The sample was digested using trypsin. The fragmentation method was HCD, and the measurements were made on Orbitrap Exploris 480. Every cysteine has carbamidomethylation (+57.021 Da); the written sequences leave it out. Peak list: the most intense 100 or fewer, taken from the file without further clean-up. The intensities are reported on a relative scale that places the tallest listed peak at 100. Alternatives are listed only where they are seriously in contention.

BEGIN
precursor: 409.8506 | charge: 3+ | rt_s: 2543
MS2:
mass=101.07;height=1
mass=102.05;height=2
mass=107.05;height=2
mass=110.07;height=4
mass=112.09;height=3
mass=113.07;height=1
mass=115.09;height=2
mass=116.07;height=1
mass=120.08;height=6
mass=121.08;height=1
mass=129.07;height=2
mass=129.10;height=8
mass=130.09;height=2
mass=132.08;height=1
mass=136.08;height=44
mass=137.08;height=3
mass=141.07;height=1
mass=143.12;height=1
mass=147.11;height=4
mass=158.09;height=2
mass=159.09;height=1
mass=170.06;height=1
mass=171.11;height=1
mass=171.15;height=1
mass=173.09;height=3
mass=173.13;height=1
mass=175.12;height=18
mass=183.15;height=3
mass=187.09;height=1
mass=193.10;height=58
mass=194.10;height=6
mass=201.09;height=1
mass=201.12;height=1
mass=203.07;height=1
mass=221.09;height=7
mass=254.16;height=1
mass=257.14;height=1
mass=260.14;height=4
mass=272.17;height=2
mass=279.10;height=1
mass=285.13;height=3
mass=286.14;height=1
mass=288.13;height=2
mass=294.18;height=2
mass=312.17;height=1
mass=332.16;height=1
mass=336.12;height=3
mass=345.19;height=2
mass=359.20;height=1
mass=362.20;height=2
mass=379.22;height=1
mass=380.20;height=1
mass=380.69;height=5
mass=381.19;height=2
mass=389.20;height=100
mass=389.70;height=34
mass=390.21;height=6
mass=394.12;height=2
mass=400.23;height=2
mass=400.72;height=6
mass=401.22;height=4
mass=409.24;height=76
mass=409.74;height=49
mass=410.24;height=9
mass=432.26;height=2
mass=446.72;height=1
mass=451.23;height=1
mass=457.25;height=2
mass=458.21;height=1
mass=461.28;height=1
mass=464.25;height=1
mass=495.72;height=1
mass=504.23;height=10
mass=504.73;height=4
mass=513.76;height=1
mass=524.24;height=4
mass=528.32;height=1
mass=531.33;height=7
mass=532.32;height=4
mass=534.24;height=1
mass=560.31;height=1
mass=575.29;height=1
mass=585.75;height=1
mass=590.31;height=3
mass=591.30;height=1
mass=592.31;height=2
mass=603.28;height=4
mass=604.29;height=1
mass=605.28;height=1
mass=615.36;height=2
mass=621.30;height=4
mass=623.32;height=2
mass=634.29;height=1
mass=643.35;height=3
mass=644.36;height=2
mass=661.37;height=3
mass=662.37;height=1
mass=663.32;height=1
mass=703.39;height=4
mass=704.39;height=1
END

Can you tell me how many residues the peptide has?
10 residues.

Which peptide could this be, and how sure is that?
GYDDPRGYER
P(correct): 0.99

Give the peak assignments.
389.20 = y6++; 193.10 = a2; 136.08 = Imm-Y; 389.70 = y6++ 13C; 175.12 = y1; 504.23 = y8++; 221.09 = b2; 390.21 = y6++ 13C2; 194.10 = a2 13C; 380.69 = y6-NH3++; 524.24 = y4; 603.28 = internal PRGYE; 504.73 = y8++ 13C; 336.12 = b3; 112.09 = Imm-R-NH3; 137.08 = Imm-Y 13C; 102.05 = Imm-E; 381.19 = y6-NH3++ 13C; 394.12 = internal YDD; 158.09 = y1-NH3; 254.16 = internal PR; 663.32 = y5-NH3; 380.20 = y6-H2O++; 446.72 = y7++; 604.29 = internal PRGYE 13C; 332.16 = y5-NH3++; 279.10 = internal YD; 495.72 = y8-NH3++

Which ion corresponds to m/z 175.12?
m/z 175.12 is due to y1, that is, the last residue (R), charge 1+.

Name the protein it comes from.
DUF2076 domain-containing protein (RL3516, Q1MDH3, Rhizobium johnstonii), residues 119 to 128; it is shared, with other genes numbering 1.